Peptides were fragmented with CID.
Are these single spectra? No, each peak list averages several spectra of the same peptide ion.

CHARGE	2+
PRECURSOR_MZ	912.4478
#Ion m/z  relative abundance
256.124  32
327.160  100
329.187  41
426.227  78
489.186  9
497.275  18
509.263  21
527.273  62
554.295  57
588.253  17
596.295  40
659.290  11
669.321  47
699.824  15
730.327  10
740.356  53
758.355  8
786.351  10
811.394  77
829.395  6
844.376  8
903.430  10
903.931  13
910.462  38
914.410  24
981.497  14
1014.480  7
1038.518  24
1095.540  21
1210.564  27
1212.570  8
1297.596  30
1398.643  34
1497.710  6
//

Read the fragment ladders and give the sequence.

The precursor's neutral mass is 1822.881 Da, given m/z 912.4478 and charge 2+.

Stepping through the y ions from the C-terminus, beginning from water plus a proton (19.018):
y ion 329.187: +310.169 = a stretch that the mass alone does not identify
y ion 497.275: +168.088 = perhaps A + P (order unknown)
y ion 554.295: +57.020 = G
y ion 669.321: +115.026 = perhaps D
y ion 740.356: +71.035 = A
y ion 811.394: +71.038 = A
y ion 910.462: +99.068 = V
y ion 981.497: +71.035 = A
y ion 1038.518: +57.021 = G
y ion 1095.540: +57.022 = G
y ion 1210.564: +115.024 = perhaps D
y ion 1297.596: +87.032 = S
y ion 1398.643: +101.047 = T
y ion 1497.710: +99.067 = V
Between the last y ion and the whole peptide (MH+): 326.18 = a stretch that the mass alone does not identify

Series: b; read from: N-terminus; start: a proton (1.007):
b ion 256.124: +255.117 = a stretch that the mass alone does not identify
b ion 327.160: +71.036 = A
b ion 426.227: +99.067 = V
b ion 527.273: +101.046 = T
b ion 786.351: +259.078 = a stretch that the mass alone does not identify
b ion 914.410: +128.059 = perhaps Q, or A + G (order unknown)

That gives [gap 255.117]AVTS[gap 115.024]GGAVAA[gap 115.026]G[gap 168.088][gap 310.169]; these steps do not settle the rest.

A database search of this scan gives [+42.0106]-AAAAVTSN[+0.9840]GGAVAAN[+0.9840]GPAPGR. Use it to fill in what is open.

255.117: [+42.0106]-AAA, 255.122 by calculation
115.024: N[+0.9840], 115.027 by calculation
115.026: N[+0.9840], 115.027 by calculation
168.088: PA, 168.090 by calculation
310.169: PGR, 310.175 by calculation
The whole peptide comes to 1822.881 Da, against 1822.881 measured.

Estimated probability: 0.99
Peak annotations: 329.187: y3, 497.275: y5, 554.295: y6, 669.321: y7, 740.356: y8, 811.394: y9, 910.462: y10, 981.497: y11, 1038.518: y12, 1095.540: y13, 1210.564: y14, 1297.596: y15, 1398.643: y16, 699.824: y16++, 1497.710: y17, 256.124: b3, 327.160: b4, 426.227: b5, 527.273: b6, 786.351: b9, 914.410: b11, 509.263: b6-H2O, 596.295: b7-H2O, 758.355: a9, 903.430: p-H2O++, 903.931: p-NH3++